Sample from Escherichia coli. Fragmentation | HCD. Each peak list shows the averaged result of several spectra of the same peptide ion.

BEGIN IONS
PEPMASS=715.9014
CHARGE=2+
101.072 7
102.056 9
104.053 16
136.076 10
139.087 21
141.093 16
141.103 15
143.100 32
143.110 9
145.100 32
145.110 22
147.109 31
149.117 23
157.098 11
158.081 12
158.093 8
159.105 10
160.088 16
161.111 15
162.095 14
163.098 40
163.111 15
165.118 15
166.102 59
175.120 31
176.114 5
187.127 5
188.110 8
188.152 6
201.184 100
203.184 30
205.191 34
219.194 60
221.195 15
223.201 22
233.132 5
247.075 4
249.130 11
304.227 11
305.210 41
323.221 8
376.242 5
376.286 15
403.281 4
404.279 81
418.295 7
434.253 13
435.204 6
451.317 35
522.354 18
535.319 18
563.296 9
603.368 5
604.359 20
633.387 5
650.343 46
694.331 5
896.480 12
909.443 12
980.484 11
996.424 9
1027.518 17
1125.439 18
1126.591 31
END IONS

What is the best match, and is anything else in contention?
{"(+304.21)-VMN(+0.98)MQAK(+304.21)": 0.99}

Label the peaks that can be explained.
101.07 -> Imm-Q, 104.05 -> Imm-M, 305.21 -> intact tag, 376.29 -> a1, 404.28 -> b1, 451.32 -> y1, 522.35 -> y2, 535.32 -> b2, 633.39 -> y3-NH3, 650.34 -> b3, 896.48 -> y5, 909.44 -> b5, 980.48 -> b6, 1027.52 -> y6